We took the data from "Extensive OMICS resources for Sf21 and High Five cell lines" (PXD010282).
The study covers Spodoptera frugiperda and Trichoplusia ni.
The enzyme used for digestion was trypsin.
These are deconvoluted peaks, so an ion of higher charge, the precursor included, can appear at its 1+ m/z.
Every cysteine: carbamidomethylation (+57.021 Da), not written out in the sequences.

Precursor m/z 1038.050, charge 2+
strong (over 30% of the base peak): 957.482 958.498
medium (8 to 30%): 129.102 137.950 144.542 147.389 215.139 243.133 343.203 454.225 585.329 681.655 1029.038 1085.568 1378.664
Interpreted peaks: y8 957.482; y9 +K 1085.568; b2 +EL 243.133; b5 +TQL 585.329; y1-H2O 129.102; b4-H2O 454.225; a2 215.139; parent-H2O^2+ 1029.038
Ranked matches:
1. ELTQLIEYKPLDDLEQK (90%)
PTMs: none
Elemental formula: C93H151N21O32
Matched intensity: 58%
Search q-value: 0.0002
Order not shown by the fragments: E1-L2, T3-L5, I6-Y8, P10-K17